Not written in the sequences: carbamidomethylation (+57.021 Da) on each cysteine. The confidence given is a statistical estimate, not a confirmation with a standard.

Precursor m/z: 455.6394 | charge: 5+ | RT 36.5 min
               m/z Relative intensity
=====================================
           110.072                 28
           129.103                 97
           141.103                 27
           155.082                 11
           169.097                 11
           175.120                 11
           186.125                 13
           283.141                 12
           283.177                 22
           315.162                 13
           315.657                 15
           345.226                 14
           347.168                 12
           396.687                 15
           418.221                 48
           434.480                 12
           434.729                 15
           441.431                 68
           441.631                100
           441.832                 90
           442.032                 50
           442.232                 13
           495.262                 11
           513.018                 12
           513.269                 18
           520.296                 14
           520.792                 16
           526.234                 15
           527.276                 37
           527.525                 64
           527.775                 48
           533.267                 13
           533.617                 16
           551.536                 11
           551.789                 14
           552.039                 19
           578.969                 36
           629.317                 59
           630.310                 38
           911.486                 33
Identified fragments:
175.120 y1 +R
418.221 y3 +GW
629.317 y5 +PN
315.162 y5^2+
911.486 y8 +PGK
520.296 y9^2+ +K
578.969 y15^3+
441.431 y21^5+
169.097 b2 +AP
283.141 b4 +GG
396.687 b9^2+
141.103 a2
283.177 int. KPG
110.072 imm(H)
441.631 y21^5+ iso1
441.832 y21^5+ iso2
442.032 y21^5+ iso3
Call: APGGASVHN(+0.98)AMQLKPGKPNGWR [75%]; or APGGASVHNAMQ(+0.98)LKPGKPNGWR [15%]
Same sequence; the site is what is uncertain.
Protein match: ADP-ribosylhydrolase ARH1 (ADPRH, P54922)
Residues: 98-119
Precursor neutral mass: 2273.161 Da

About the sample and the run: Organism: Homo sapiens. The peptides result from digestion with trypsin. The peptide ions were fragmented by HCD.